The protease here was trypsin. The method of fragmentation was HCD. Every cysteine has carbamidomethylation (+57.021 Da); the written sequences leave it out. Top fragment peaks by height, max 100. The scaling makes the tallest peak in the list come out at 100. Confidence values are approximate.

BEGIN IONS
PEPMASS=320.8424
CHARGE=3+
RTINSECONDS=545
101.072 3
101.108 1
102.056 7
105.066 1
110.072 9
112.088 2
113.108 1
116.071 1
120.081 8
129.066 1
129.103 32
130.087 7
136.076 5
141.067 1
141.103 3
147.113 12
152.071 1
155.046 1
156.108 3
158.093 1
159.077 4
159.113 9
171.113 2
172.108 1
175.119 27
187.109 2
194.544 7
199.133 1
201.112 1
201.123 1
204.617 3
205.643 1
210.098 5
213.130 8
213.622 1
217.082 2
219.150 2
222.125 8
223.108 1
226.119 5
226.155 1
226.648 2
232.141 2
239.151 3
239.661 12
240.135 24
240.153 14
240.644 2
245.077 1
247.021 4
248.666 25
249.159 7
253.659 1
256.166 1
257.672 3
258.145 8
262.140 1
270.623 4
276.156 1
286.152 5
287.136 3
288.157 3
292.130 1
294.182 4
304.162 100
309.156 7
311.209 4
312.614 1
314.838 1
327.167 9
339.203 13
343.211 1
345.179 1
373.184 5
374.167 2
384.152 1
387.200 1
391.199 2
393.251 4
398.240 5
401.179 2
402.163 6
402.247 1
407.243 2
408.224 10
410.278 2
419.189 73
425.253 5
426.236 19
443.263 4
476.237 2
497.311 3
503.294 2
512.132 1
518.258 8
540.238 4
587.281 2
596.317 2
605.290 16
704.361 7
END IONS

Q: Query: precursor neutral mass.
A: 959.505 Da, calculated as (m/z − 1.00728) × 3.

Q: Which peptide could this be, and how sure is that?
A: {"QKVSVN[Deamidated]ER": "confident"}

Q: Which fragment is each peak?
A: 304.162 = y_2, 419.189 = y_3, 175.119 = y_1, 240.135 = b_2-NH3, 426.236 = b_4-NH3, 605.290 = y_5, 339.203 = b_3-NH3, 159.113 = internal-VS-CO, 518.258 = y_4, 213.130 = b_4-H2O++, 704.361 = y_6, 102.056 = immonium E, 402.163 = y_3-NH3, 210.098 = y_3++, 425.253 = b_4-H2O, 286.152 = y_2-H2O, 443.263 = b_4, 239.151 = b_2-H2O, 287.136 = y_2-NH3, 101.072 = a_1, 587.281 = y_5-H2O, 187.109 = internal-VS, 112.088 = immonium R-NH3, 401.179 = y_3-H2O, 217.082 = internal-N[Deamidated]E-CO, 213.622 = b_4-NH3++, 158.093 = y_1-NH3, 314.838 = prec-H2O+++, 245.077 = internal-N[Deamidated]E, 101.108 = immonium K